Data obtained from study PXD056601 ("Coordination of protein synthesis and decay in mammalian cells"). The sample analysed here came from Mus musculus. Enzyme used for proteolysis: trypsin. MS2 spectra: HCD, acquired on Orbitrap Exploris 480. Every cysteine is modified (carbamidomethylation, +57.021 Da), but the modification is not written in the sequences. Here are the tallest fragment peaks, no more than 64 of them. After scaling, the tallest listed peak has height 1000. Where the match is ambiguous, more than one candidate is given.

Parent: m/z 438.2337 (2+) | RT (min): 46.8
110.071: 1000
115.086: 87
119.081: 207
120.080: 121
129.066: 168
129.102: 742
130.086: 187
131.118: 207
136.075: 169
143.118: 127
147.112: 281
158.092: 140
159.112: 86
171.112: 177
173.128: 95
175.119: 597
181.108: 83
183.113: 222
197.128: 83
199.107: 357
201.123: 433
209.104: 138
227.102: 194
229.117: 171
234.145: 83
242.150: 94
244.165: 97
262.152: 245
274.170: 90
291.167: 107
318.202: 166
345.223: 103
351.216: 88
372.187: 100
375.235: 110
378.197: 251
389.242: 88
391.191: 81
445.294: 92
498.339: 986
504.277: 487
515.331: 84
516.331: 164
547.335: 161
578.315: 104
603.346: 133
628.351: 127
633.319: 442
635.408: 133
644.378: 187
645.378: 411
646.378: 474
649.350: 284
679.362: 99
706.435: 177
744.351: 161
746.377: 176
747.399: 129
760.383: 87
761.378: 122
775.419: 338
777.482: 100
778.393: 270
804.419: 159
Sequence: AGGSVESLR, strong, 90%
Mods: none | Precursor mass error: +2.3 ppm | Bond coverage: 6 of 8 | Order not shown by the fragments: G3-S4, S7-L8
Labelled peaks: 129.07 = b2 | 158.09 = a3 | 175.12 = y1 | 372.19 = b5 | 375.24 = y3 | 504.28 = y4 | 603.35 = y5 | 747.40 = y7 | 804.42 = y8